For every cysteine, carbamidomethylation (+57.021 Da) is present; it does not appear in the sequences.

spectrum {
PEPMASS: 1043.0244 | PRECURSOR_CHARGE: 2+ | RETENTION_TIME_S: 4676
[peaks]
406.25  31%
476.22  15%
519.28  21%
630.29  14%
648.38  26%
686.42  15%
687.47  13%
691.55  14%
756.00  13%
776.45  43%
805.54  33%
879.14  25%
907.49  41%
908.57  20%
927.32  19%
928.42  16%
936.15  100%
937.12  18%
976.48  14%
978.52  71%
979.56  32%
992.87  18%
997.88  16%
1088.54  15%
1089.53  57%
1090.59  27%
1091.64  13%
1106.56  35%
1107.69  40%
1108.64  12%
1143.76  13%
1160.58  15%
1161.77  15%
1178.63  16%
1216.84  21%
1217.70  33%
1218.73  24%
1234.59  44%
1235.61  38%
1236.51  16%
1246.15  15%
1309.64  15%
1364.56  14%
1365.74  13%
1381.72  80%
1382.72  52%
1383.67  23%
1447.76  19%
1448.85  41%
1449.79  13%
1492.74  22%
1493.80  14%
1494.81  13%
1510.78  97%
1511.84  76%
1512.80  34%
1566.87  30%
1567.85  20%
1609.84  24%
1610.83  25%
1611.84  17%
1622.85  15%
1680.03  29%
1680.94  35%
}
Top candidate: TINFVEFQQAMKEICVK
Certainty: almost certain, 99%
PTMs: only the fixed ones | Molecular formula: C93H149N23O27S2 | Error: -4.4 ppm | Share of listed intensity explained: 70% | Bond coverage: 13 of 16 | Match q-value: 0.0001 | Species: Gallus gallus | Observed mass: 2084.034 Da | Stretches of unproven order: T1-I2, C15-K17
Peak labels:
| m/z | ion |
|---|---|
| 406.25 | y3 |
| 519.28 | y4 |
| 648.38 | y5 |
| 776.45 | y6 |
| 907.49 | y7 |
| 978.52 | y8 |
| 1106.56 | y9 |
| 1234.59 | y10 |
| 1381.72 | y11 |
| 691.55 | y11^2+ |
| 1510.78 | y12 |
| 756.00 | y12^2+ |
| 1609.84 | y13 |
| 805.54 | y13^2+ |
| 879.14 | y14^2+ |
| 936.15 | y15^2+ |
| 476.22 | b4 |
| 1107.69 | b9 |
| 1178.63 | b10 |
| 1309.64 | b11 |
| 1566.87 | b13 |
| 1680.03 | b14 |
| 630.29 | y5-18 |
| 1492.74 | y12-18 |
| 686.42 | b6-18 |
| 1160.58 | b10-18 |
| 1089.53 | b9-18 or y9-17 |
| 908.57 | y7 isotope |
| 1108.64 | b9 isotope |
| 1235.61 | y10 isotope |
| 1382.72 | y11 isotope |
| 1493.80 | y12-18 isotope |
| 1511.84 | y12 isotope |
| 1567.85 | b13 isotope |
| 1610.83 | y13 isotope |
| 1680.94 | b14 isotope |

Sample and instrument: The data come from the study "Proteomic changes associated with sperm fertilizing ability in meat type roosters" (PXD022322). Species of origin: Gallus gallus. The sample: material: spermatozoa. Protein digestion was performed with trypsin. Spectra from LTQ Orbitrap Velos. Fragment tolerance: 0.5 m/z.